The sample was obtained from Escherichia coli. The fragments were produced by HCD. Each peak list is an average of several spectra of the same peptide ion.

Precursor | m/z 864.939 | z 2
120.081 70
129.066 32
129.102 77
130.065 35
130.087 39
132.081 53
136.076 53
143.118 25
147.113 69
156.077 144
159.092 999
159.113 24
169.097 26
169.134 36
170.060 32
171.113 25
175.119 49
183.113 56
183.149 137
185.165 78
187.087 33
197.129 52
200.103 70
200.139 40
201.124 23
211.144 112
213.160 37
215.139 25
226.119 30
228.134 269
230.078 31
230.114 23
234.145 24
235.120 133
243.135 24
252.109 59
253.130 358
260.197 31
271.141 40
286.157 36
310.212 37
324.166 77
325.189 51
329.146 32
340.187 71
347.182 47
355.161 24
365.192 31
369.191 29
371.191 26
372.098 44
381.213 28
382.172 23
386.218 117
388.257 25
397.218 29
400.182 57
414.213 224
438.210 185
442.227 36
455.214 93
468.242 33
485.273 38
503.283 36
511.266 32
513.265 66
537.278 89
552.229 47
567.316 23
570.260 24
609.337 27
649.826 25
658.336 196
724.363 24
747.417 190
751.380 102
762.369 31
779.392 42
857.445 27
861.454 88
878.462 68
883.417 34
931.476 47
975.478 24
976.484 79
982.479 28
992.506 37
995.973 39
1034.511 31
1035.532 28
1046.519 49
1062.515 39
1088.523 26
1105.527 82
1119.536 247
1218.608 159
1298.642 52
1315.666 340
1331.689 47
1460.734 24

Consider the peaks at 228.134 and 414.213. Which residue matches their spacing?
Peak-to-peak difference 186.079; matches tryptophan (W), residue mass 186.079.

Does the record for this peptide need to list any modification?
No modifications to list.

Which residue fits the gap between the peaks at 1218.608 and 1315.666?
The spacing comes out at 97.058. That corresponds to proline (P), residue mass 97.053.

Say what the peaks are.
156.077 = y1 +H, 253.130 = y2 +P, 324.166 = y3 +A, 438.210 = y4 +N, 537.278 = y5 +V, 747.417 = y7 +PL, 861.454 = y8 +N, 976.484 = y9 +D, 1105.527 = y10 +E, 1218.608 = y11 +L, 1315.666 = y12 +P, 658.336 = y12 2+, 751.380 = y13 2+ +W, 129.066 = b2 +AG, 228.134 = b3 +V, 414.213 = b4 +W, 511.266 = b5 +P, 235.120 = y2-H2O, 1298.642 = y12-NH3, 649.826 = y12-NH3 2+, 200.139 = a3, 386.218 = a4, 169.097 = int(AP), 183.149 = int(PL-CO), 185.165 = int(LV-CO), 211.144 = int(PL), 213.160 = int(LV), 215.139 = int(LE-CO), 230.078 = int(DN), 243.135 = int(LE), 286.157 = int(VW), 310.212 = int(PLV), 325.189 = int(NPL), 340.187 = int(PLE), 397.218 = int(WPL), 455.214 = int(PLED), 159.092 = W immonium

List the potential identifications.
AGVWPLEDNPLVNAPH
P(correct): 99%

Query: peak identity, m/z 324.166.
Ion: y3. m/z: 324.166. Corresponds to the last 3 residues (APH), charge 1+.